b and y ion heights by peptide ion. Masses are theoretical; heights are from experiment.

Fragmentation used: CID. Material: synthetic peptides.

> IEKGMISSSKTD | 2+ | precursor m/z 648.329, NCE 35
235.092 (7) = y(2)
243.134 (6) = b(2)
363.187 (5) = y(3)
371.229 (4) = b(3)
428.250 (4) = b(4)
450.219 (3) = y(4)
527.266 (100) = y(10)(2+)
531.287 (9) = b(10)(2+)
537.251 (11) = y(5)
559.291 (22) = b(5)
581.810 (69) = b(11)(2+)
591.787 (21) = y(11)(2+)
624.284 (47) = y(6)
672.375 (30) = b(6)
737.368 (22) = y(7)
759.407 (11) = b(7)
846.439 (4) = b(8)
868.408 (6) = y(8)
925.430 (43) = y(9)
933.471 (8) = b(9)
1053.525 (12) = y(10)
1061.566 (18) = b(10)
1182.567 (2) = y(11)

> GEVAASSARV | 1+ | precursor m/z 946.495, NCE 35
428.214 (5) = b(5)
519.289 (2) = y(5)
661.363 (12) = y(7)
760.431 (100) = y(8)
829.416 (49) = b(9)

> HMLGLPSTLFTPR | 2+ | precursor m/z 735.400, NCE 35
269.107 (17) = b(2)
272.172 (2) = y(2)
373.219 (2) = y(3)
382.191 (5) = b(3)
439.212 (6) = b(4)
459.756 (1) = y(8)(2+)
520.288 (3) = y(4)
552.296 (45) = b(5)
633.372 (2) = y(5)
649.349 (2) = b(6)
666.871 (2) = y(12)(2+)
821.452 (2) = y(7)
918.504 (100) = y(8)
950.513 (2) = b(9)
1031.588 (7) = y(9)
1088.610 (37) = y(10)
1097.581 (3) = b(10)
1198.629 (3) = b(11)
1201.694 (63) = y(11)
1332.734 (7) = y(12)

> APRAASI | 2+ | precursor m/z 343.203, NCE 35
132.102 (34) = y(1)
169.097 (3) = b(2)
219.134 (41) = y(2)
277.656 (12) = b(6)(2+)
290.171 (2) = y(3)
307.685 (45) = y(6)(2+)
325.198 (20) = b(3)
361.208 (1) = y(4)
396.235 (5) = b(4)
467.272 (59) = b(5)
517.309 (10) = y(5)
554.305 (100) = b(6)
614.362 (6) = y(6)

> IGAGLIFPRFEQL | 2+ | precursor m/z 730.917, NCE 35
242.150 (3) = b(3)
260.160 (2) = y(2)
299.171 (5) = b(4)
389.203 (1) = y(3)
412.255 (16) = b(5)
525.340 (20) = b(6)
536.271 (1) = y(4)
601.340 (4) = b(11)(2+)
610.345 (4) = y(10)(2+)
645.864 (5) = y(11)(2+)
665.369 (44) = b(12)(2+)
672.408 (33) = b(7)
674.375 (9) = y(12)(2+)
692.373 (5) = y(5)
769.461 (2) = b(8)
789.425 (100) = y(6)
925.562 (5) = b(9)
936.494 (89) = y(7)
1049.578 (21) = y(8)
1072.630 (4) = b(10)
1201.673 (14) = b(11)

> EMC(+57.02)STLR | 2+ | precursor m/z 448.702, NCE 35
175.119 (28) = y(1)
261.090 (5) = b(2)
288.203 (35) = y(2)
318.660 (66) = y(5)(2+)
384.181 (2) = y(6)(2+)
389.251 (47) = y(3)
476.283 (100) = y(4)
636.313 (30) = y(5)
722.285 (1) = b(6)
767.354 (1) = y(6)

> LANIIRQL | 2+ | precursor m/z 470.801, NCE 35
185.128 (22) = b(2)
260.160 (8) = y(2)
299.171 (21) = b(3)
321.719 (2) = y(5)(2+)
341.224 (9) = b(6)(2+)
378.740 (20) = y(6)(2+)
405.253 (100) = b(7)(2+)
412.255 (44) = b(4)
414.259 (36) = y(7)(2+)
416.262 (32) = y(3)
525.340 (14) = b(5)
529.346 (89) = y(4)
642.430 (14) = y(5)
681.441 (15) = b(6)
756.473 (44) = y(6)
809.499 (32) = b(7)
827.510 (6) = y(7)

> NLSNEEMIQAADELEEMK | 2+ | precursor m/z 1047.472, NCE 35
407.196 (5) = y(3)
518.237 (3) = y(9)(2+)
536.238 (12) = y(4)
558.252 (6) = b(5)
649.323 (12) = y(5)
687.294 (7) = b(6)
704.328 (5) = y(12)(2+)
778.365 (15) = y(6)
818.335 (10) = b(7)
890.392 (3) = y(15)(2+)
893.392 (43) = y(7)
931.419 (29) = b(8)
933.908 (14) = y(16)(2+)
964.429 (55) = y(8)
990.450 (4) = y(17)(2+)
1035.466 (66) = y(9)
1059.478 (7) = b(9)
1130.515 (20) = b(10)
1163.525 (100) = y(10)
1201.552 (19) = b(11)
1276.609 (54) = y(11)
1316.579 (9) = b(12)
1407.649 (38) = y(12)
1445.621 (9) = b(13)
1536.692 (21) = y(13)
1558.705 (11) = b(14)
1665.735 (8) = y(14)
1687.748 (11) = b(15)
1779.778 (8) = y(15)
1816.791 (7) = b(16)
1866.810 (6) = y(16)
1947.831 (7) = b(17)

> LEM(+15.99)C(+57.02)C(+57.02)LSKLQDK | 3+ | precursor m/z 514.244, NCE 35
243.134 (12) = b(2)
359.708 (2) = y(6)(2+)
390.198 (2) = y(3)
496.266 (7) = y(8)(2+)
503.282 (4) = y(4)
576.267 (15) = b(9)(2+)
640.296 (3) = b(10)(2+)
649.799 (100) = y(10)(2+)
697.809 (2) = b(11)(2+)
710.231 (2) = b(5)
714.320 (32) = y(11)(2+)
718.409 (2) = y(6)
910.347 (1) = b(7)

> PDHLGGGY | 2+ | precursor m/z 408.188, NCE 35
182.081 (96) = y(1)
213.087 (5) = b(2)
239.103 (74) = y(2)
260.629 (1) = b(5)(2+)
289.140 (4) = b(6)(2+)
296.124 (16) = y(3)
302.148 (1) = y(6)(2+)
317.651 (18) = b(7)(2+)
350.146 (52) = b(3)
353.146 (84) = y(4)
359.661 (2) = y(7)(2+)
463.230 (100) = b(4)
466.230 (36) = y(5)
520.251 (41) = b(5)
577.273 (40) = b(6)
603.289 (7) = y(6)
634.294 (96) = b(7)
718.315 (14) = y(7)

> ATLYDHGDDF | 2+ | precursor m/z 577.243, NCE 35
166.086 (8) = y(1)
173.092 (5) = b(2)
281.113 (14) = y(2)
286.176 (2) = b(3)
351.166 (7) = b(6)(2+)
396.140 (3) = y(3)
434.659 (2) = y(7)(2+)
437.190 (3) = b(8)(2+)
449.239 (16) = b(4)
453.162 (8) = y(4)
491.201 (100) = y(8)(2+)
494.704 (62) = b(9)(2+)
541.725 (18) = y(9)(2+)
564.266 (7) = b(5)
590.221 (6) = y(5)
701.325 (6) = b(6)
705.247 (33) = y(6)
758.347 (2) = b(7)
868.311 (78) = y(7)
873.374 (29) = b(8)
981.395 (79) = y(8)
988.401 (67) = b(9)
1082.443 (1) = y(9)

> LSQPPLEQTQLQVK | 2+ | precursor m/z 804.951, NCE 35
374.240 (1) = y(3)
487.324 (2) = y(4)
592.338 (2) = y(10)(2+)
640.864 (100) = y(11)(2+)
704.893 (6) = y(12)(2+)
716.430 (3) = y(6)
748.409 (2) = y(13)(2+)
765.414 (2) = b(7)
844.489 (5) = y(7)
973.531 (4) = y(8)
1122.579 (1) = b(10)
1183.668 (5) = y(10)
1235.663 (1) = b(11)
1280.721 (25) = y(11)
1363.722 (1) = b(12)
1462.790 (2) = b(13)

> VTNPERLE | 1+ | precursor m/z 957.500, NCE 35
417.246 (29) = y(3)
541.262 (3) = b(5)
546.288 (2) = y(4)
643.341 (36) = y(5)
697.363 (100) = b(6)
757.384 (11) = y(6)
810.447 (53) = b(7)
858.432 (4) = y(7)

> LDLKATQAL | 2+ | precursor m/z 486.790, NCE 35
203.139 (24) = y(2)
229.118 (25) = b(2)
331.198 (10) = y(3)
342.202 (11) = b(3)
372.734 (14) = y(7)(2+)
385.724 (18) = b(7)(2+)
421.243 (100) = b(8)(2+)
430.248 (29) = y(8)(2+)
432.245 (8) = y(4)
470.297 (15) = b(4)
503.282 (7) = y(5)
541.334 (9) = b(5)
631.377 (20) = y(6)
642.382 (15) = b(6)
744.461 (47) = y(7)
770.441 (50) = b(7)
841.478 (55) = b(8)
859.488 (14) = y(8)